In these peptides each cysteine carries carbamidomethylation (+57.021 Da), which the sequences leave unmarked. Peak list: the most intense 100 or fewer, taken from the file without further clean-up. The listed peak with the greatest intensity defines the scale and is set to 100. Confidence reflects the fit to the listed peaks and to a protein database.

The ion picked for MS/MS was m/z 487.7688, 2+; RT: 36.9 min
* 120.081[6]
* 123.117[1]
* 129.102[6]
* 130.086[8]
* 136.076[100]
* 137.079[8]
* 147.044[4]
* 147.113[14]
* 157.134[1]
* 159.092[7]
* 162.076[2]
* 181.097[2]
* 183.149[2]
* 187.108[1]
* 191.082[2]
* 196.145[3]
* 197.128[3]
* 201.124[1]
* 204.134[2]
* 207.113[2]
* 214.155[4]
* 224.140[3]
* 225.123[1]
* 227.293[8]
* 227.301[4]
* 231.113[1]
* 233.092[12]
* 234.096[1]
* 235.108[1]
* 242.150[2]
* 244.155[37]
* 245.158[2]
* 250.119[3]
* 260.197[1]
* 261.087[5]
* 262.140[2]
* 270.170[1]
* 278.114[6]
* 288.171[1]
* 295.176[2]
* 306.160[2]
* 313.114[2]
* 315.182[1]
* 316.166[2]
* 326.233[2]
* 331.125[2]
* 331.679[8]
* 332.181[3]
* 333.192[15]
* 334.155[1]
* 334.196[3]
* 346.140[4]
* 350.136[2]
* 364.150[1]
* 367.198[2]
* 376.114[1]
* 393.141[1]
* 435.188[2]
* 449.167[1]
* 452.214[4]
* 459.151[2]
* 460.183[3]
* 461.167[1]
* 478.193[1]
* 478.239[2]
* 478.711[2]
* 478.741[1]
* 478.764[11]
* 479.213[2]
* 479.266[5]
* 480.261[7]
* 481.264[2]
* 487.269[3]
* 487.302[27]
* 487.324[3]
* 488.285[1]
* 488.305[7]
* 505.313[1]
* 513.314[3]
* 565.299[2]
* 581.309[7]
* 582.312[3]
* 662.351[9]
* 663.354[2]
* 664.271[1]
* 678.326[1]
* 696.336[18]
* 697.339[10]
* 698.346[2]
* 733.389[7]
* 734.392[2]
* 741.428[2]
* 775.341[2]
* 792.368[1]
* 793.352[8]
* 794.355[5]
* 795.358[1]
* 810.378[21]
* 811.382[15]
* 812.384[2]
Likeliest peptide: QLAPIW(kyn)DK, probability 90%
PTMs: oxidation to kynurenine on W6
Monoisotopic mass: 973.5233 Da
Mass error: -0.2 ppm
Share of listed intensity explained: 20%
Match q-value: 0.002
Residues whose order the peaks leave open: Q1-L2
Interpreted peaks:
147.113  y1
262.140  y2
452.214  y3
565.299  y4
662.351  y5
331.679  y5²⁺
733.389  y6
367.198  y6²⁺
242.150  b2
129.102  y1-H2O
130.086  y1-NH3
435.188  y3-NH3
224.140  b2-H2O
225.123  b2-NH3
295.176  b3-H2O
505.313  b5-H2O
214.155  a2
478.764  p-H2O²⁺
159.092  W immonium
332.181  y5²⁺+i
479.266  p-H2O²⁺+i
663.354  y5+i
734.392  y6+i

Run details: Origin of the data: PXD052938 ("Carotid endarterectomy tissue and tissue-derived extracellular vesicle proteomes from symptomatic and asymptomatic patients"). The sample was taken from Homo sapiens. Digestion: trypsin. MS/MS on Orbitrap Exploris 480, fragmentation by HCD.